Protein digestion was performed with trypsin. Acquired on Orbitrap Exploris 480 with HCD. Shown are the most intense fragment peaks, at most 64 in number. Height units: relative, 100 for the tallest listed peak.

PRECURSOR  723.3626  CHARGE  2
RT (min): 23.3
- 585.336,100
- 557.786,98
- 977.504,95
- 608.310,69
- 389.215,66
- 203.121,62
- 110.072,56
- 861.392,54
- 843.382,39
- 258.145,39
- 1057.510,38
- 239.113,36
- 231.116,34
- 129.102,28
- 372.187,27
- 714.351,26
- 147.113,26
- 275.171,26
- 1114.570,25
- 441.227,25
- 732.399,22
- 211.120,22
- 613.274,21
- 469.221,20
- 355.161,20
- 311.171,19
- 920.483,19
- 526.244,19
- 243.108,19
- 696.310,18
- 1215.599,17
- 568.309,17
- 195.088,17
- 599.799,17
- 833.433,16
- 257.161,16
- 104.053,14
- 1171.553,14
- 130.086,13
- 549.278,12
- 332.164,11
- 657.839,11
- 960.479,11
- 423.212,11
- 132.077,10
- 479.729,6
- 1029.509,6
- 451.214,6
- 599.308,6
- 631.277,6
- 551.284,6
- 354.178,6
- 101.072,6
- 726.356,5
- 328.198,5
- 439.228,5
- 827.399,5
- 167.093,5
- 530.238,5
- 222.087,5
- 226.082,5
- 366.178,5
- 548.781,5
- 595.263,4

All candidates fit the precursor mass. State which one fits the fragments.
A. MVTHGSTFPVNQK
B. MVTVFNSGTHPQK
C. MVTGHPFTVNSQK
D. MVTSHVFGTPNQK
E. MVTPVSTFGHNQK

Candidate A. Totals of matched b and y ions: 20 for A, 10 for B, 12 for C, 13 for D and 12 for E.

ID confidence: high
Peak labels: immonium Q 101.07, immonium M 104.05, immonium H 110.07, y1-18 129.10, y1-17 130.09, y1 147.11, internal-HG-28 167.09, internal-HG 195.09, a2 203.12, internal-TH-28 211.12, b2 231.12, internal-TH 239.11, internal-NQ 243.11, y2-18 257.16, y2-17 258.15, y2 275.17, internal-PVN 311.17, b3 332.16, y3-17 372.19, y3 389.22, internal-PVNQ 439.23, a4 441.23, b4-18 451.21, b4 469.22, b9(2+) 479.73, b5 526.24, y10-18(2+) 548.78, y10-17(2+) 549.28, y10(2+) 557.79, y5-17 568.31, y5 585.34, b6-18 595.26, y11-18(2+) 599.31, y11-17(2+) 599.80, y11(2+) 608.31, b6 613.27, y12(2+) 657.84, b7-18 696.31, y6 732.40, b8-18 843.38, b8 861.39, y8 920.48, y9-17 960.48, y9 977.50, b10 1057.51, y10 1114.57, b11 1171.55